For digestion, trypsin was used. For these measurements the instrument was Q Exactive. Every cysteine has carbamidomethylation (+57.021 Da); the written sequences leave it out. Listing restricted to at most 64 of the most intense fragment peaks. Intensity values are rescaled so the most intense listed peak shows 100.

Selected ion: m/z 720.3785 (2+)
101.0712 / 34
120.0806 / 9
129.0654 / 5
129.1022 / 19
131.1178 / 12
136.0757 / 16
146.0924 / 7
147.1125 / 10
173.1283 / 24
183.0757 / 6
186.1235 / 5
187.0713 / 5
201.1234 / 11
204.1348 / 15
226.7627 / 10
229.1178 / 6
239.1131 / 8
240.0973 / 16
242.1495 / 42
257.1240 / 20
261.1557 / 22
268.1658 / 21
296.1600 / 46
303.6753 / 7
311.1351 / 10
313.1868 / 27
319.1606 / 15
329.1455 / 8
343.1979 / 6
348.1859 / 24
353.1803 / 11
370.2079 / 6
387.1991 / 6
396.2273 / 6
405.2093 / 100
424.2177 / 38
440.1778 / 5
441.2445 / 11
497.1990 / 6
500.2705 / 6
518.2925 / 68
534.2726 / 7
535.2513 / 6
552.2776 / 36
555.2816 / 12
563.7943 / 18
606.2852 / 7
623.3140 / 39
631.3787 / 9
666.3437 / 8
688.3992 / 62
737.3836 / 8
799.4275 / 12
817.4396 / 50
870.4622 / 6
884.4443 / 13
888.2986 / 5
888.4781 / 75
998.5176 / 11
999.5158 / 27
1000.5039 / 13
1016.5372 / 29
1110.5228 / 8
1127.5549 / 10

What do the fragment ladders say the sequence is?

The neutral mass is 1438.742 Da for the 2+ precursor at m/z 720.3785.

y-ion ladder, read starting at the C-terminus, from H2O plus a proton (19.018):
y1 147.1125: +128.0947 = K
y2 204.1348: +57.0223 = G
y3 261.1557: +57.0209 = G
y4 348.1859: +87.0302 = S
y5 405.2093: +57.0234 = G
y6 518.2925: +113.0832 = L/I
y7 631.3787: +113.0862 = L/I
y8 688.3992: +57.0205 = G
y9 817.4396: +129.0404 = E
y10 888.4781: +71.0385 = A
y11 1016.5372: +128.0591 = Q
Gap from the last y ion to MH+: 423.21 = an unassigned stretch

b series, read from the N-terminus, starting from a proton (1.007):
b(n) 183.0757: +182.0684 = an unassigned stretch
b(n) 296.1600: +113.0843 = L/I
b(n) 424.2177: +128.0577 = Q
b(n) 552.2776: +128.0599 = Q
b(n) 623.3140: +71.0364 = A

Reading, N- to C-terminus: [182.0684 Da]LQQAEGLLGSGGK (unresolved stretches are given as masses). Leu and Ile weigh the same, so both are written L.

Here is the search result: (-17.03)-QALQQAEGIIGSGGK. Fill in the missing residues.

The gap of 182.0684 is (-17.03)-QA, calculated 182.069.
The whole peptide comes to 1438.742 Da, against 1438.742 measured.

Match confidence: 99%
Peak assignments: 405.2093: y5 | 888.4781: y10 | 518.2925: y6 | 688.3992: y8 | 817.4396: y9 | 296.1600: b3 | 242.1495: internal LQ | 623.3140: b6 | 424.2177: b4 | 552.2776: b5 | 101.0712: immonium Q | 1016.5372: y11 | 999.5158: y11-NH3 | 313.1868: internal ALQ | 348.1859: y4 | 261.1557: y3 | 268.1658: a3 | 257.1240: internal QQ | 129.1022: y1-H2O | 563.7943: y12-H2O^2 | 204.1348: y2 | 799.4275: y9-H2O | 441.2445: internal ALQQ | 998.5176: y11-H2O | 147.1125: y1 | 311.1351: internal QAE-H2O | 631.3787: y7 | 329.1455: internal QAE | 606.2852: b6-NH3 | 370.2079: internal LQQ | 535.2513: b5-NH3 | 183.0757: b2 | 387.1991: y5-H2O | 870.4622: y10-H2O | 187.0713: internal EG | 186.1235: y2-H2O